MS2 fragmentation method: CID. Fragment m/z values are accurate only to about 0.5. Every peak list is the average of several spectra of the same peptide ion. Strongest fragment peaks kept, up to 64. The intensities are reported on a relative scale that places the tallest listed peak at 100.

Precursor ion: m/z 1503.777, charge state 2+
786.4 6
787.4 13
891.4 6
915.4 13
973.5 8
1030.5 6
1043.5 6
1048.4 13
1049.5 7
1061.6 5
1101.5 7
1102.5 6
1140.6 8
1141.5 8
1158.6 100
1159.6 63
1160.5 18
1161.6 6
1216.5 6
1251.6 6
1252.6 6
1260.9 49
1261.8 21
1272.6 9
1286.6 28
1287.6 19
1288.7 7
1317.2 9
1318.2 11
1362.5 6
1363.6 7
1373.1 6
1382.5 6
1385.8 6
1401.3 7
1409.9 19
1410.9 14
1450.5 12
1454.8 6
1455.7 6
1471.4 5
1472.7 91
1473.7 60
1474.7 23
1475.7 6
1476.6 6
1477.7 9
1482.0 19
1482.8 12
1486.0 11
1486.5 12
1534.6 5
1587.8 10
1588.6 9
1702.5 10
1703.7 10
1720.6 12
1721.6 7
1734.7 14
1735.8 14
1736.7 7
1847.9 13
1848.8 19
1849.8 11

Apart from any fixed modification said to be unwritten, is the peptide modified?
None to report.

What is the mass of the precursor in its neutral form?
The neutral mass is 3005.539 Da, from (m/z − 1.00728) × 2.

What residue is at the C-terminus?
K, lysine.

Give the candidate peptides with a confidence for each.
TSGQLPFLEGEIFDSVKPGLSAFVDQPK
Confidence in the match: almost certain, 99%
Could also be: none found

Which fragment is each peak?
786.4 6 y7-18
787.4 13 y7-17
891.4 6 y8
915.4 13 unassigned
973.5 8 b9
1030.5 6 b10
1043.5 6 y10-18
1048.4 13 unassigned
1049.5 7 unassigned
1061.6 5 y10
1101.5 7 unassigned
1102.5 6 unassigned
1140.6 8 y11-18
1141.5 8 unassigned
1158.6 100 y11
1159.6 63 unassigned
1160.5 18 unassigned
1161.6 6 unassigned
1216.5 6 unassigned
1251.6 6 unassigned
1252.6 6 unassigned
1260.9 49 y23^2+ or b24^2+
1261.8 21 unassigned
1272.6 9 b12
1286.6 28 y12
1287.6 19 y12 iso1
1288.7 7 unassigned
1317.2 9 y24^2+
1318.2 11 b25^2+
1362.5 6 unassigned
1363.6 7 unassigned
1373.1 6 unassigned
1382.5 6 unassigned
1385.8 6 y13
1401.3 7 unassigned
1409.9 19 y26^2+
1410.9 14 unassigned
1450.5 12 unassigned
1454.8 6 y14-18
1455.7 6 y14-17
1471.4 5 unassigned
1472.7 91 y14
1473.7 60 y14 iso1
1474.7 23 unassigned
1475.7 6 unassigned
1476.6 6 unassigned
1477.7 9 unassigned
1482.0 19 unassigned
1482.8 12 unassigned
1486.0 11 unassigned
1486.5 12 unassigned
1534.6 5 b14
1587.8 10 y15
1588.6 9 unassigned
1702.5 10 unassigned
1703.7 10 unassigned
1720.6 12 b16
1721.6 7 b16 iso1
1734.7 14 y16
1735.8 14 y16 iso1
1736.7 7 unassigned
1847.9 13 y17
1848.8 19 b17
1849.8 11 b17 iso1

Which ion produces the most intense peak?
m/z 1158.6 = y11; the last 11 residues (PGLSAFVDQPK), charge 1+.

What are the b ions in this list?
b9, b10, b12, b14, b16, b17 and b25.